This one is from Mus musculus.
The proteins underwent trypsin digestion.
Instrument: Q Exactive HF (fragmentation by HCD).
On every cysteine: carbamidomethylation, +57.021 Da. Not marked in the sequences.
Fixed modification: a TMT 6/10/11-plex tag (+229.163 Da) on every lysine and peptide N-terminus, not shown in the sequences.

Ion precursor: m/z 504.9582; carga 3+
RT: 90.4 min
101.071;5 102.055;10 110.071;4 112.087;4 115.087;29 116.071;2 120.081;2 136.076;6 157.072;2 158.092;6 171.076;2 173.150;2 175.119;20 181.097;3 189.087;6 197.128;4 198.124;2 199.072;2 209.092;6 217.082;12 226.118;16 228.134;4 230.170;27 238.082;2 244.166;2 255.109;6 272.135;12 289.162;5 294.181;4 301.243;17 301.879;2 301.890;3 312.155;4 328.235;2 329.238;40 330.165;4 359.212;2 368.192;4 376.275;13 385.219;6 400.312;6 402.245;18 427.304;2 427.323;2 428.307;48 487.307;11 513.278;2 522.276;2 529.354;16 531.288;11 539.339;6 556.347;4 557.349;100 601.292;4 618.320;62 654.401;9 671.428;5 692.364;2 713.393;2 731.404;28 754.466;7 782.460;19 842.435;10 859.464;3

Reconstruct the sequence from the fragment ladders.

Precursor at m/z 504.9582 and 3+, hence neutral mass 1511.853 Da.

Start at 19.018 (water plus a proton) and follow the y series from the C-terminus:
y1 175.119: +156.101 = R
y2 289.162: +114.043 = N
y3 402.245: +113.083 = L/I
y4 531.288: +129.043 = E
y5 618.320: +87.032 = S
y6 731.404: +113.084 = L/I
y7 859.464: +128.060 = Q
Remaining mass between the last y ion and MH+: 653.40 = residues left unassigned

b series, reading in from the N-terminus, initial value a proton (1.007):
b1 329.238: +328.231 = V with the terminal +229.16
b2 428.307: +99.069 = V
b3 557.349: +129.042 = E
b4 654.401: +97.052 = P
b5 782.460: +128.059 = Q

Record: peptide VVEPQISELNR, matched; mass 1511.851 Da, calculated. The mass differences alone cannot distinguish L from I.

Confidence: high, 99%
Assignments: 557.349 = b3, 618.320 = y5, 428.307 = b2, 329.238 = b1, 731.404 = y6, 230.170 = cleaved tag, 175.119 = y1, 782.460 = b5, 402.245 = y3, 301.243 = a1, 226.118 = PQ internal, 529.354 = a3, 217.082 = SE internal, 272.135 = y2-NH3, 531.288 = y4, 842.435 = y7-NH3, 102.055 = imm. E, 654.401 = b4, 754.466 = a5, 539.339 = b3-H2O, 400.312 = a2, 158.092 = y1-NH3, 189.087 = SE-CO internal, 385.219 = y3-NH3, 289.162 = y2, 101.071 = imm. Q, 312.155 = ISE-H2O internal, 330.165 = ISE internal, 112.087 = imm. R-NH3, 601.292 = y5-NH3, 228.134 = LN internal, 859.464 = y7, 198.124 = PQ-CO internal, 513.278 = y4-H2O, 713.393 = y6-H2O, 199.072 = SE-H2O internal